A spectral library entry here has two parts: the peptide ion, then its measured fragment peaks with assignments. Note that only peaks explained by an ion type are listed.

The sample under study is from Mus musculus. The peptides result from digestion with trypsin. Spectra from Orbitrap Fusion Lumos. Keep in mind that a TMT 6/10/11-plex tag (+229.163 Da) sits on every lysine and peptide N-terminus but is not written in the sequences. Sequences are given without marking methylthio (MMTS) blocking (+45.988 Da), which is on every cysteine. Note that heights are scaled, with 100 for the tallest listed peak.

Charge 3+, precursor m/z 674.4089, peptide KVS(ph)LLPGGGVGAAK
230.170:39 = intact tag
269.124:11 = int PGGG
294.218:7 = b(1)^2
343.752:8 = b(2)^2
368.193:9 = int PGGGV
376.275:38 = y(1)
378.262:44 = b(3)-H3PO4^2
427.251:5 = b(3)^2
434.804:60 = b(4)-H3PO4^2
447.312:25 = y(2)
471.782:24 = y(9)^2
491.346:65 = b(5)-H3PO4^2
518.349:13 = y(3)
540.335:23 = b(5)^2
568.384:5 = b(7)-H3PO4^2
575.371:67 = y(4)
587.428:7 = b(1)
625.405:13 = b(9)-H3PO4^2
625.902:17 = b(9)-H3PO4^2 isotope
641.750:28 = prec-H3PO4^3
686.495:5 = b(2)
731.460:8 = y(6)
755.517:6 = b(3)-H3PO4
788.482:12 = y(7)
845.503:25 = y(8)
868.601:13 = b(4)-H3PO4
942.555:100 = y(9)
981.684:25 = b(5)-H3PO4
Match probability: 99%

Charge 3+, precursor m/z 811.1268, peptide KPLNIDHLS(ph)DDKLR
110.071:5 = imm(H)
175.119:11 = y(1)
230.170:31 = intact tag
323.234:13 = y(3)^2
380.747:14 = y(4)^2
456.307:10 = b(4)^2
559.433:6 = a(1)
570.363:25 = b(6)^2
587.428:27 = b(1)
597.843:36 = y(8)-H3PO4^2
638.892:9 = b(7)^2
645.461:9 = y(3)
743.461:7 = y(4)-NH3
760.488:7 = y(4)
778.468:100 = prec-H3PO4^3
805.459:6 = prec-NH3^3
873.989:7 = y(13)-H3PO4^2
911.607:5 = b(4)
944.536:9 = y(6)-H3PO4
1057.626:10 = y(7)-H3PO4
1139.717:32 = b(6)
1194.677:9 = y(8)-H3PO4
Match probability: 99%

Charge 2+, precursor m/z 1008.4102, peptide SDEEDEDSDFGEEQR
102.055:3 = imm(E)
120.080:9 = imm(F)
158.092:6 = y(1)-NH3
175.118:23 = y(1)
230.170:32 = intact tag
240.097:6 = int EQ-H2O
245.076:4 = int DE
258.108:3 = int EQ
259.092:3 = int EE
286.151:10 = y(2)-NH3
289.207:5 = a(1)
303.177:41 = y(2)
316.113:3 = int GEE
317.202:11 = b(1)
334.140:3 = int FGE
415.193:3 = y(3)-NH3
432.227:36 = b(2)
533.276:10 = a(3)
561.270:17 = b(3)
618.284:9 = y(5)
662.318:6 = a(4)
690.313:15 = b(4)
748.326:7 = y(6)-NH3
765.352:100 = y(6)
805.340:43 = b(5)
863.351:4 = y(7)-NH3
880.378:5 = y(7)
906.385:4 = a(6)
934.382:15 = b(6)
949.397:3 = y(8)-H2O
967.410:56 = y(8)
999.404:15 = prec-H2O^2
1049.409:43 = b(7)
1082.436:14 = y(9)
1136.440:6 = b(8)
1193.470:7 = y(10)-H2O
1211.478:34 = y(10)
1233.456:11 = b(9)-H2O
1251.467:62 = b(9)
1326.503:12 = y(11)
1398.535:8 = b(10)
1437.540:6 = b(11)-H2O
1455.552:18 = b(11)
1566.582:7 = b(12)-H2O
1584.592:22 = b(12)
1699.611:5 = y(14)
1713.643:5 = b(13)
Match probability: 99%